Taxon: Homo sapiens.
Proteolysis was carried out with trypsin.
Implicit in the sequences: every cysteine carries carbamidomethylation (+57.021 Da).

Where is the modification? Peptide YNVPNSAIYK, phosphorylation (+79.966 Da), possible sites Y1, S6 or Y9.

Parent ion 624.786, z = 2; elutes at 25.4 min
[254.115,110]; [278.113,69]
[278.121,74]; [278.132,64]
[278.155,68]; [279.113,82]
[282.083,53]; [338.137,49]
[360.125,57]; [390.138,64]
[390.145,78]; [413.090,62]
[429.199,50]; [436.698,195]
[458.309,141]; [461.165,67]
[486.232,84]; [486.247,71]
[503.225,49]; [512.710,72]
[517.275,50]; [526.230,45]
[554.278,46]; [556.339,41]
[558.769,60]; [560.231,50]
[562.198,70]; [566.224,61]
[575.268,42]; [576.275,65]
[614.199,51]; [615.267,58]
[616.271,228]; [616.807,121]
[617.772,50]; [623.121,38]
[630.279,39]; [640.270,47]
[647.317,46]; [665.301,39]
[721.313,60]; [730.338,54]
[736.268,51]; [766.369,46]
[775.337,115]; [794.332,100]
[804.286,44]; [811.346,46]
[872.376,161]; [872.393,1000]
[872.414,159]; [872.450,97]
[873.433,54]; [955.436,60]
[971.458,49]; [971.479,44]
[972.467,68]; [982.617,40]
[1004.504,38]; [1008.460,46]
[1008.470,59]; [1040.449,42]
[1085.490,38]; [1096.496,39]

site: Y9 | peptide: YNVPNSAIY[Phospho]K. A fit to y2 at 390.145 and y3 at 503.225 is obtained with Y9 and not with S6. Y9, not Y1, is consistent with y7^2 at 436.698, y6 at 775.337 and y7 at 872.393.

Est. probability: 0.99
Ion assignments:
872.393,y7
616.271,precursor-NH3^2
436.698,y7^2
775.337,y6
486.232,y8^2
390.145,y2
278.113,b2
503.225,y3
971.458,y8
1085.490,y9